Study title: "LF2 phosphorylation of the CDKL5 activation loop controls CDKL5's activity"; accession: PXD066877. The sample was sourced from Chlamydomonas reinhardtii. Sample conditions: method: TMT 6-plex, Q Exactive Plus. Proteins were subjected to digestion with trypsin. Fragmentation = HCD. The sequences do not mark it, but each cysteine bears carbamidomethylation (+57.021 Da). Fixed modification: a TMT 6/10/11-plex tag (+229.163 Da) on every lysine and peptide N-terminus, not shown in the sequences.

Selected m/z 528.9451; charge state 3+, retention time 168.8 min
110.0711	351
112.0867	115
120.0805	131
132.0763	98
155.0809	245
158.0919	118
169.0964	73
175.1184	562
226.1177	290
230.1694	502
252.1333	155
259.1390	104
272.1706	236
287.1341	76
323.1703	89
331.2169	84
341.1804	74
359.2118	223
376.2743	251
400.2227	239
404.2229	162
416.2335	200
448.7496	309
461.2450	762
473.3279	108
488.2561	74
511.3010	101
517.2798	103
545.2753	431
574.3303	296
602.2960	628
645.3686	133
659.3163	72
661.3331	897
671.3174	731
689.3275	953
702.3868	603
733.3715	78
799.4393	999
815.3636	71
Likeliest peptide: EGEGSPPGALGGATR
Match confidence: 99%
PTMs: only the fixed ones | Formula: C63[13C]4H110N19[15N]O24 | Intensity explained: 85% | Protein: AAA+ ATPase domain-containing protein (CHLRE_14g627576v5, A0A2K3CYE9) | Species: Chlamydomonas reinhardtii | Order taken from the database: G12-T14
Marked peaks:
  175.1184 y1
  404.2229 y4
  461.2450 y5
  574.3303 y6
  645.3686 y7
  702.3868 y8
  799.4393 y9
  400.2227 y9²⁺
  448.7496 y10²⁺
  359.2118 b1
  416.2335 b2
  545.2753 b3
  602.2960 b4
  689.3275 b5
  158.0919 y1-NH3
  259.1390 y2-NH3
  671.3174 b5-H2O
  331.2169 a1
  517.2798 a3
  661.3331 a5
  155.0809 int PG
  226.1177 int PGA
  252.1333 int PPG
  287.1341 int GGAT
  323.1703 int PPGA
  112.0867 immonium R-NH3
  230.1694 whole tag